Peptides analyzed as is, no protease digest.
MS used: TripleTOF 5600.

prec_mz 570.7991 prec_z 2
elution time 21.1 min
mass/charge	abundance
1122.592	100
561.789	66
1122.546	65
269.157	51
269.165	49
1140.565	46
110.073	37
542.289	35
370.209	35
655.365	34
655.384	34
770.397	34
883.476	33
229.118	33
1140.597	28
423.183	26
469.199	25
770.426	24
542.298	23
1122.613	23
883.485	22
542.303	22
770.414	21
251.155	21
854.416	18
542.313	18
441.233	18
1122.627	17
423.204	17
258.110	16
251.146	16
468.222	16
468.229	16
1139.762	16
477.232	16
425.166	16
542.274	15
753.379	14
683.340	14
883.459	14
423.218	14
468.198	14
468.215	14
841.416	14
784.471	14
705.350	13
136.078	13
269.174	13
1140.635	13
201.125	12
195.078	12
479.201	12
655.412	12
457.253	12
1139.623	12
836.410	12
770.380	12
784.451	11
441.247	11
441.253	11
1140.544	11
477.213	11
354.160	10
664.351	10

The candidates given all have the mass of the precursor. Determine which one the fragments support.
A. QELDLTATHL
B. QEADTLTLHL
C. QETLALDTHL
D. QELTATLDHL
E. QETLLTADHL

It is A, QELDLTATHL.

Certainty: 0.99
Fragment annotation: 561.789 [parent-H2O++], 269.157 [y2], 110.073 [immonium H], 542.289 [y5], 370.209 [y3], 655.384 [y6], 770.397 [y7], 469.199 [b4-NH3], 883.485 [y8], 854.416 [b8-H2O], 258.110 [b2], 753.379 [b7-H2O], 468.215 [b4-H2O], 441.247 [y4], 354.160 [b3-NH3]